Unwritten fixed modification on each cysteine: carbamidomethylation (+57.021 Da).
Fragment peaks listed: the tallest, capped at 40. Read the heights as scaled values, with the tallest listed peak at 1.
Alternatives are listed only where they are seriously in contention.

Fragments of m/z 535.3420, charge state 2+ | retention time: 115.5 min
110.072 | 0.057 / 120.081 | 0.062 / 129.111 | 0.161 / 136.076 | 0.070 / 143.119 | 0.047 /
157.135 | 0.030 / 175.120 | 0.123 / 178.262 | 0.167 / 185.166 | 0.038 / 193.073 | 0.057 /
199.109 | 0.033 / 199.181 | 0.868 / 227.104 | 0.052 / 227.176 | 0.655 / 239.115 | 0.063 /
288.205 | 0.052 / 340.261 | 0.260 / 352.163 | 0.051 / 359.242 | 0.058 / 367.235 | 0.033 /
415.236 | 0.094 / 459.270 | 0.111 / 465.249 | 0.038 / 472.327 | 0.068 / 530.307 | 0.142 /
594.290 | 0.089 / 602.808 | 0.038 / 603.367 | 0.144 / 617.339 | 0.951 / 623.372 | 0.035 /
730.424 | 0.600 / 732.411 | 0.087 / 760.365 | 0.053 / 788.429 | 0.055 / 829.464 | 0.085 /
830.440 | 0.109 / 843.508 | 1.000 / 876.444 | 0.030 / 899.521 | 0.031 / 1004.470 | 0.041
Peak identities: 175.12 [y1] | 199.18 [a2] | 227.18 [b2] | 288.21 [y2] | 340.26 [b3] | 459.27 [y4] | 530.31 [y5] | 617.34 [y6] | 730.42 [y7] | 843.51 [y8]
Likeliest peptide: LILISAGNIR [0.99]
Modified residues: none
Theoretical neutral mass: 1068.6655 Da
Share of listed intensity explained: 71%
Cleavages seen: 7 of 9
Protein's organism: Rhizobium etli
Residues whose order the peaks leave open: G7-N8

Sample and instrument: Source species: Rhizobium etli CFN 42. Proteins were cut into peptides with trypsin. Acquisition: HCD on LTQ.